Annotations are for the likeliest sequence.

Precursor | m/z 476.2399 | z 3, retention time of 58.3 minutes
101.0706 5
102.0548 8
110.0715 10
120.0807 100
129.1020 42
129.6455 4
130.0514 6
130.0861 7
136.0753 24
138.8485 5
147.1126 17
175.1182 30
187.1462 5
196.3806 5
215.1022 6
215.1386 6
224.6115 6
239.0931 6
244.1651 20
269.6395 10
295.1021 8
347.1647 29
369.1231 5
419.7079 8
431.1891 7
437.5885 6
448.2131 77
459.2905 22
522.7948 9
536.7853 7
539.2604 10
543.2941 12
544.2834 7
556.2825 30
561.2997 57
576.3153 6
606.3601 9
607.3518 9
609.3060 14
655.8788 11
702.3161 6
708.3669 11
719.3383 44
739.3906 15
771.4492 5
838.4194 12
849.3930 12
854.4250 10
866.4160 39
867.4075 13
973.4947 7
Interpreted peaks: 101.0706 a1, 120.0807 F immonium, 136.0753 Y immonium, 175.1182 y1, 215.1386 int. LT, 224.6115 y4^2, 269.6395 b5-H2O^2, 347.1647 y3, 431.1891 y4-NH3, 448.2131 y4, 539.2604 b5-NH3, 543.2941 y5-H2O, 556.2825 b5, 561.2997 y5, 702.3161 b6-NH3, 708.3669 y6, 719.3383 b6, 838.4194 a7, 849.3930 b7-NH3, 866.4160 b7
Top candidate: QVRGDYFLTGDR, very high
Mods: none; Formula: C62H95N19O20; Monoisotopic mass: 1425.7001 Da; Error: -1.5 ppm; Protein: Acyl-coenzyme A synthetase (BATR1942_12515, A0ABM5LZX6); Residues: 391-402; Taxon: Bacillus atrophaeus; Precursor neutral mass: 1425.698 Da

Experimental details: Sample source (organism): Bacillus atrophaeus ATCC 9372. Recorded for this sample: strain: ATCC 9372; material: spores; extract: SDS-PAGE single band, trypsin digest. Peptides were produced with trypsin as the protease. The spectra were recorded on Q Exactive HF.